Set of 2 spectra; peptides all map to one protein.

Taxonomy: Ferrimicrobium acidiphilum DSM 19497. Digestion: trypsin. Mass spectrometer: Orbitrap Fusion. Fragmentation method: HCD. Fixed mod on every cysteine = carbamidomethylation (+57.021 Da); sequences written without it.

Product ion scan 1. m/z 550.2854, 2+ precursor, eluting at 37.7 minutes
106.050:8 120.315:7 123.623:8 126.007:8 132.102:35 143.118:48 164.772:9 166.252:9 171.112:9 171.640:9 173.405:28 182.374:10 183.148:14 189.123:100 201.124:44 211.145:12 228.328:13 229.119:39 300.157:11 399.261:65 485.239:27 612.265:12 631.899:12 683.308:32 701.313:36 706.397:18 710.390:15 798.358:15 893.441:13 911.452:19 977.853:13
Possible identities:
* DLAGGASEPIGL | 0.99
Fragment ions: 132.102 y1, 171.112 y2-H2O, 183.148 int(PI-CO), 189.123 y2, 201.124 a2, 211.145 int(PI), 229.119 b2, 300.157 b3, 399.261 y4, 485.239 b6, 683.308 b8-H2O, 701.313 b8, 798.358 b9, 893.441 b10-H2O, 911.452 b10

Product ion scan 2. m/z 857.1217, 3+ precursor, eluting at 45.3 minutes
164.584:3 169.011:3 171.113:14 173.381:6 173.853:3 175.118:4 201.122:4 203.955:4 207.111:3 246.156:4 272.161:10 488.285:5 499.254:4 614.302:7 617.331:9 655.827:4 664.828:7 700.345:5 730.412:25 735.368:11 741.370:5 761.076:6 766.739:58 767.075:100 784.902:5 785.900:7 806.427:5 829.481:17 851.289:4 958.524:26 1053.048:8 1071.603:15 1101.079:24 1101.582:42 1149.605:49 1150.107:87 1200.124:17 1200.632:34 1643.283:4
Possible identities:
* AVTPPSFRPDVTTEIEVIEEIAR | 0.99
Fragment ions: 171.113 b2, 175.118 y1, 201.122 int(VT), 246.156 y2, 272.161 b3, 488.285 y4, 617.331 y5, 700.345 int(PSFRPD), 730.412 y6, 741.370 b14-NH3^2+, 766.739 y20^3+, 767.075 y20^3+ isotope, 806.427 b15^2+, 829.481 y7, 958.524 y8, 1071.603 y9, 1101.079 y19^2+, 1101.582 y19^2+ isotope, 1149.605 y20^2+, 1150.107 y20^2+ isotope, 1200.124 y21^2+, 1200.632 y10

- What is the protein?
  Phenylalanine--tRNA ligase beta subunit (pheT, A0A0D8FSR6).

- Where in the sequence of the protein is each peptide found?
  AVTPPSFRPDVTTEIEVIEEIAR (459-481), DLAGGASEPIGL (535-546).

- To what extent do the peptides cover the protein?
  Of 807 residues, they cover 35 (4%).